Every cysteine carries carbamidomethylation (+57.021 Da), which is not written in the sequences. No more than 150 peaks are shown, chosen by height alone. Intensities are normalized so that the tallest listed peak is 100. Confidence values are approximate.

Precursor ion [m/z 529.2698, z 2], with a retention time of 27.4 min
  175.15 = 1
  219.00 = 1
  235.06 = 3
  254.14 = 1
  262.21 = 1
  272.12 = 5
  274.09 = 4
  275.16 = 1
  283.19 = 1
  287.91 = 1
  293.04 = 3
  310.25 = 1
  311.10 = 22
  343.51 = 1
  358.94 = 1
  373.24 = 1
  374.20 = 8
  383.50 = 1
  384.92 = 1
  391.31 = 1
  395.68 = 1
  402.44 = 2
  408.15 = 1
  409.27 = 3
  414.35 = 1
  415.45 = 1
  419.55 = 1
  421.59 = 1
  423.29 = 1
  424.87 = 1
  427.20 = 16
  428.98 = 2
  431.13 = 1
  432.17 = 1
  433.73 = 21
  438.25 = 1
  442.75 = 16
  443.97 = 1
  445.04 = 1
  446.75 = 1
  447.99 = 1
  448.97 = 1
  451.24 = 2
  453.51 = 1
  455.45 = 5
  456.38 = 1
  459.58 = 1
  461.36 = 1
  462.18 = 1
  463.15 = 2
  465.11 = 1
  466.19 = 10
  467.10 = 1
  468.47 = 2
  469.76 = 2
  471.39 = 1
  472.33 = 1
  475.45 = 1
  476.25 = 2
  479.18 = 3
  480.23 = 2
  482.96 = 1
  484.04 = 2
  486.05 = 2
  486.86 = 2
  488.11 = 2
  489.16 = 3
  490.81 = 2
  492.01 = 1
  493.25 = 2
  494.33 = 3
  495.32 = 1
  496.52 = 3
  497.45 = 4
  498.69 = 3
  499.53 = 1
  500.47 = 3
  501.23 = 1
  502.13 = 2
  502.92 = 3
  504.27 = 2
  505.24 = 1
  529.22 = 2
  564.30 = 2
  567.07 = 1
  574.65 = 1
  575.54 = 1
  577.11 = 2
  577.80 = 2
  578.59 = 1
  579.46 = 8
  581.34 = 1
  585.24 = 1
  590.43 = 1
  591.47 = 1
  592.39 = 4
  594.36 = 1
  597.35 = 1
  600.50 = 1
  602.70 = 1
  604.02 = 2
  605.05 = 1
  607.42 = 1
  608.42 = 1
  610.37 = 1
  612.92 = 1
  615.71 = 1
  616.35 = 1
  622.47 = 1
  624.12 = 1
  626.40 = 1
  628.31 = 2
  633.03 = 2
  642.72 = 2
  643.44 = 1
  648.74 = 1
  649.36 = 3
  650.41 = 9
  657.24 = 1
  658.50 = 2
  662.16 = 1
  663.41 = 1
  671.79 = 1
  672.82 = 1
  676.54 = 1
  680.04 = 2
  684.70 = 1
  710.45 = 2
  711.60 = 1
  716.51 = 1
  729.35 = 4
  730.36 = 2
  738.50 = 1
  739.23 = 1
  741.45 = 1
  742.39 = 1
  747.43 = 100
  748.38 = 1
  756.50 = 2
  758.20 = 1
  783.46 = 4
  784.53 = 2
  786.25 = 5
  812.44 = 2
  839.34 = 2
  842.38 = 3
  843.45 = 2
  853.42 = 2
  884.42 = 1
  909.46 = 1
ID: (+42.01)-MHPALGHPR [99%]
PTMs: acetylation on the N-terminus
Molecular formula: C46H72N16O11S
Mass error: -3.5 ppm
Matched intensity: 47%
Cleavages seen: 7 of 8
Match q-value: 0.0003
Order not fixed by the main ion series: P8-R9
Assigned peaks: 747.43 [y_7] | 311.10 [b_2] | 442.75 [y_8++] | 466.19 [y_4] | 650.41 [y_6] | 374.20 [y_7++] | 579.46 [y_5] | 786.25 [b_7] | 272.12 [y_2] | 592.39 [b_5] | 293.04 [b_2-H2O] | 479.18 [b_4] | 649.36 [b_6] | 409.27 [y_3] | 748.38 [y_7 isotope] | 467.10 [y_4 isotope]

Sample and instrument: Species listed for the study: Mus musculus and Rattus norvegicus. Conditions of this sample: material: brain membrane fraction; treatment: affinity purification with anti-NRX1A; method: Orbitrap Elite, CID top10. Cleavage enzyme: trypsin. The technique used to fragment the peptides was CID. Fragment m/z values are accurate only to about 0.5.